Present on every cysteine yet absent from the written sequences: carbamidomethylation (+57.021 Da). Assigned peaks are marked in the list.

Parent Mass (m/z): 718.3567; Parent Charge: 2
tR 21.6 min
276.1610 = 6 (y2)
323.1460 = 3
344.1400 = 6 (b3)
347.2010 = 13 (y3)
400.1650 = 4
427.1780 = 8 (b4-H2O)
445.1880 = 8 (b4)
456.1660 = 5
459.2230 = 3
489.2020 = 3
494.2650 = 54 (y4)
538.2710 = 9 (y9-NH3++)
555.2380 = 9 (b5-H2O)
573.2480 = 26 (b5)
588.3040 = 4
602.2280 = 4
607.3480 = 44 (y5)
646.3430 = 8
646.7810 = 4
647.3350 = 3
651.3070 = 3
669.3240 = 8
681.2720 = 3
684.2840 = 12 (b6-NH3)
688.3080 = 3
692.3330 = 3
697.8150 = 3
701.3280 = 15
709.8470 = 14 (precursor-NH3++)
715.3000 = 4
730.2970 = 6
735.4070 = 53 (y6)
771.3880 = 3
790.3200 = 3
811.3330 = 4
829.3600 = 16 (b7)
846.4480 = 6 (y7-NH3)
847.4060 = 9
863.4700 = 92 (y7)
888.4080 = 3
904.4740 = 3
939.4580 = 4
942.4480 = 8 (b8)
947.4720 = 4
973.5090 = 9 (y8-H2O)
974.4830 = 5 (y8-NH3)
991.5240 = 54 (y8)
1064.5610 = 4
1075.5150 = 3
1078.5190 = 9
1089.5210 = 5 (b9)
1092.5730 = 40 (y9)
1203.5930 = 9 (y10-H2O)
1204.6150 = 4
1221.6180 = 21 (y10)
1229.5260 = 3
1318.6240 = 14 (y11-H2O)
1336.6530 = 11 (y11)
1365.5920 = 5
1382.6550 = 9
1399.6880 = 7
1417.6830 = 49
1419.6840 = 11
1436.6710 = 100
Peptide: VDETQQQLFATR (prob. 0.99)
Calculated mass: 1434.7103 Da | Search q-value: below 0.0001 | Protein: Pre-mRNA-processing factor 19 (PDIGIT_LOCUS14192, A0A9W4USG1) | Residues: 161-172 | Order not fixed by the main ion series: T11-R12

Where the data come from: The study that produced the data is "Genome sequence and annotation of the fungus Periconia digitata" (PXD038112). Organism(s): Periconia digitata. Sample conditions: strain: Y3 (CNCM I-4278); material: mycelium. The protein sample was treated with trypsin for digestion. MS instrument: timsTOF Pro.